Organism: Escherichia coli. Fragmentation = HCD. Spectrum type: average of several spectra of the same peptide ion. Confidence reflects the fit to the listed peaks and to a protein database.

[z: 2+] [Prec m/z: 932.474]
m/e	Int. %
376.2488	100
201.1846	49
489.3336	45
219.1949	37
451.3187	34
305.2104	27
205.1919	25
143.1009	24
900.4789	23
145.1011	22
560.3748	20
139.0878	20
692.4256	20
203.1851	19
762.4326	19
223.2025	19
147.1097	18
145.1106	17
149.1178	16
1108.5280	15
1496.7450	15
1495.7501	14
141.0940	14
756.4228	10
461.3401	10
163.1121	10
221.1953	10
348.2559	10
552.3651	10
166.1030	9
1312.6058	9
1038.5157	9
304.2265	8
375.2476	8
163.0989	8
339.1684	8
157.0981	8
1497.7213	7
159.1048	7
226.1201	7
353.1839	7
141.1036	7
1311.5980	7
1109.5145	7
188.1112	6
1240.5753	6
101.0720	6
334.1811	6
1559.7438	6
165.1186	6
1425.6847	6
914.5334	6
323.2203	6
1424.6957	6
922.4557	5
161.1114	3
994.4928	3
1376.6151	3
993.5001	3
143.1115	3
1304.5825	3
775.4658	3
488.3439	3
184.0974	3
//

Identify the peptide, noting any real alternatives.
1. [+304.2054]-AIASDC[+57.0215]ADGM[+15.9949]TK[+304.2054] (very strong)

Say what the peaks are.
305.2104 whole tag
348.2559 a1+
376.2488 b1+
451.3187 y1+
461.3401 a2+
489.3336 b2+
552.3651 y2+
560.3748 b3+
692.4256 y4-CH4SO+
756.4228 y4+
762.4326 b5+
900.4789 prec-CH4SO++
922.4557 b6+
993.5001 b7+
994.4928 b7+ isotope
1038.5157 y7-CH4SO+
1108.5280 b8+
1109.5145 b8+ isotope
1240.5753 y9-CH4SO+
1304.5825 y9+
1424.6957 y11-CH4SO+
1425.6847 y11-CH4SO+ isotope

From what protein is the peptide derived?
Dihydrolipoyl dehydrogenase (lpdA, P0A9P0), residues 387 to 398.

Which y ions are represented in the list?
y1, y2, y4 and y9.